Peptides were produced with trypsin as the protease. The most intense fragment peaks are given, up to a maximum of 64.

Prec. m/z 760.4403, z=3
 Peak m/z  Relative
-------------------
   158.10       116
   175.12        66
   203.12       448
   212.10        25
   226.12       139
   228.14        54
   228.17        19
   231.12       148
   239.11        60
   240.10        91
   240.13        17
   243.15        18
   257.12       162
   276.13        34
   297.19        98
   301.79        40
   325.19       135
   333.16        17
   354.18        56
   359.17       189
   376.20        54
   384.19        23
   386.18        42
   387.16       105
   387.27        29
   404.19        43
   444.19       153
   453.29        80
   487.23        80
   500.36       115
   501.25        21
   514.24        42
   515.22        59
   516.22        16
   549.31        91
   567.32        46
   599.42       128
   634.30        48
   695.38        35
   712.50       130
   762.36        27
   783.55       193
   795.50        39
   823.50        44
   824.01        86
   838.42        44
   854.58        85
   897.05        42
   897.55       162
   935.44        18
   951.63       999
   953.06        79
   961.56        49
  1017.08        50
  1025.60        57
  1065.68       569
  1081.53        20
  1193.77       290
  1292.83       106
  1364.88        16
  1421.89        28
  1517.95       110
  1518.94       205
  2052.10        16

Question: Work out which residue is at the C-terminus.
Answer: The residue is arginine (R).

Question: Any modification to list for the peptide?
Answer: Nope.

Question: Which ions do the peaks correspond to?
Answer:
  175.12 y1 +R
  387.27 y3 +LV
  500.36 y4 +L
  599.42 y5 +V
  712.50 y6 +L
  783.55 y7 +A
  854.58 y8 +A
  951.63 y9 +P
  1065.68 y10 +N
  1193.77 y11 +K
  1292.83 y12 +V
  1517.95 y15 +PGA
  823.50 y17++ +GA
  897.05 y18++ +F
  231.12 b2 +MV
  359.17 b3 +Q
  487.23 b4 +Q
  634.30 b5 +F
  762.36 b7 +GA
  203.12 a2
  212.10 NP internal
  226.12 GAP internal
  228.14 VQ internal
  228.17 VK internal
  243.15 KN internal
  257.12 QQ internal
  276.13 QF internal
  325.19 PGAV internal
  354.18 NPAA internal
  404.19 QQF internal
  567.32 PGAVKN internal

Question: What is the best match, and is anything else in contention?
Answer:
- MVQQFGAPGAVKNPAALVLLVR (99%)

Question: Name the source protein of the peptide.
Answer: Coatomer subunit gamma (SMACR_05435, A0A8S8ZPL8), residues 231 to 252.

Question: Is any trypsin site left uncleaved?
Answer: Count: 1. Location: after K12.

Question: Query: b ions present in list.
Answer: b2, b3, b4, b5 and b7.

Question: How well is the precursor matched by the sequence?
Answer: The expected m/z is 760.4401, making the error +0.3 ppm.